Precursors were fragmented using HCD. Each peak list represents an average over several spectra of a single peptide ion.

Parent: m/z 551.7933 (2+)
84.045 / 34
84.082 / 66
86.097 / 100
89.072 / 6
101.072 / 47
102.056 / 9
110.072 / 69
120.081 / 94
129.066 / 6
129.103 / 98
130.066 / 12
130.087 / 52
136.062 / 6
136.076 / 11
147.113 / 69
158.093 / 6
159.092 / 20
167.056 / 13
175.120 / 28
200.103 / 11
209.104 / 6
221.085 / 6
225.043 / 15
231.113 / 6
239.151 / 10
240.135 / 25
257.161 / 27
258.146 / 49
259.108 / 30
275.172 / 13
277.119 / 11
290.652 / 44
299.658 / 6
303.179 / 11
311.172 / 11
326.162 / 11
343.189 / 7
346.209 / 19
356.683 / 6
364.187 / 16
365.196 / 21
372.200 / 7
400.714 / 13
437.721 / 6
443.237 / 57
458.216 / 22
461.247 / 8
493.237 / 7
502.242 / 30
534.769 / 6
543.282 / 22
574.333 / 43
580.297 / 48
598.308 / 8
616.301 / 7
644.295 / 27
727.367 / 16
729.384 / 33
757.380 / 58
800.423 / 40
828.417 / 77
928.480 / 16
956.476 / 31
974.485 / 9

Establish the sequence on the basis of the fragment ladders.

The precursor ion at m/z 551.7933 carries charge 2+, so its neutral mass is 1101.572 Da.

y series, read from the C-terminus, beginning at water plus a proton (19.018):
y1 147.113: +128.095 = K
y2 275.172: +128.059 = Q
y3 346.209: +71.037 = A
Remainder from the last y ion to MH+: 756.37 = residues left unassigned

Reading from the N-terminal end, the b series starts at a proton (1.007):
b2 343.189: +342.182 = a gap that fits R + W (order open)
b3 458.216: +115.027 = D
b4 644.295: +186.079 = W
b5 757.380: +113.085 = L/I
b6 828.417: +71.037 = A
b7 956.476: +128.059 = Q
Step from the final b ion to the whole peptide (MH+ - H2O): 128.09 = K

Result: [gap 342.182]DWLAQK, incomplete where a mass is shown. L = Leu or Ile.

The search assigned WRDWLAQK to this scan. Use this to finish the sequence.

342.182 Da is WR, whose residues add up to 342.180.
Calculated mass 1101.572 Da; observed 1101.572 Da.

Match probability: 99%
Peak assignments: 84.045: imm. Q-NH3; 84.082: imm. K-NH3; 86.097: imm. L/I; 101.072: imm. Q; 129.103: y(1)-H2O; 130.087: y(1)-NH3; 147.113: y(1); 159.092: imm. W; 257.161: y(2)-H2O; 258.146: y(2)-NH3; 275.172: y(2); 326.162: b(2)-NH3; 343.189: b(2); 346.209: y(3); 458.216: b(3); 543.282: prec-NH3^2; 616.301: a(4); 644.295: b(4); 729.384: a(5); 757.380: b(5); 800.423: a(6); 828.417: b(6); 928.480: a(7); 956.476: b(7)